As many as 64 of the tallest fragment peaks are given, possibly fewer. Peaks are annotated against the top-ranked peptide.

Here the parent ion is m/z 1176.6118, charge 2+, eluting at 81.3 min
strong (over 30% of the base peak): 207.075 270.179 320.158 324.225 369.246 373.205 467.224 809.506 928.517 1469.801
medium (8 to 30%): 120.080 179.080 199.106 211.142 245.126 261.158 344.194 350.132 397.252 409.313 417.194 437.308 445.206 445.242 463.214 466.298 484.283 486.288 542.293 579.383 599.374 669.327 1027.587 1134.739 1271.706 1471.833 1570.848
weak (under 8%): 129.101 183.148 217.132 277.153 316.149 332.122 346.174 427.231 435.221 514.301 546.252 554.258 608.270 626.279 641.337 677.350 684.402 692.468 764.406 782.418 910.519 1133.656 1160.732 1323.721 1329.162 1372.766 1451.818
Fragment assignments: {"immonium F": 120.080, "y1-18": 129.101, "a1": 179.080, "int TP": 199.106, "b1": 207.075, "int PF-28": 217.132, "int PF": 245.126, "int LF": 261.158, "int SDI": 316.149, "b2": 320.158, "int FSD-18": 332.122, "int PFV": 344.194, "int TPF": 346.174, "int FSD": 350.132, "y3": 397.252, "int SDIT": 417.194, "int FTVS": 435.221, "int TPFV": 445.242, "int LFSD": 463.214, "b3": 467.224, "y4": 484.283, "int PTPFV": 542.293, "b4": 554.258, "int PFTVSH": 669.327, "y6": 684.402, "y8": 928.517, "y9": 1027.587, "y11": 1271.706, "y13": 1469.801, "y14": 1570.848}
Hits:
1. [+43.0058]-YLFSDITPTPFVPFTVSHLK (high, 90%)
PTMs: carbamylation on the N-terminus
Chemical formula: C114H166N24O30
Precursor error: -4.7 ppm
Matched intensity: 55%
Backbone bonds with an ion: 12 of 19
Protein's organism: Homo sapiens

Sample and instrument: The specimen is from Homo sapiens. Sample details: clinical group: histologically normal; time: adult; material: monocytes; extract: basic reversed-phase peptide fractionation; method: basic reversed-phase fractionation, LTQ Orbitrap Elite; fraction: 06. Spectra were acquired by HCD fragmentation.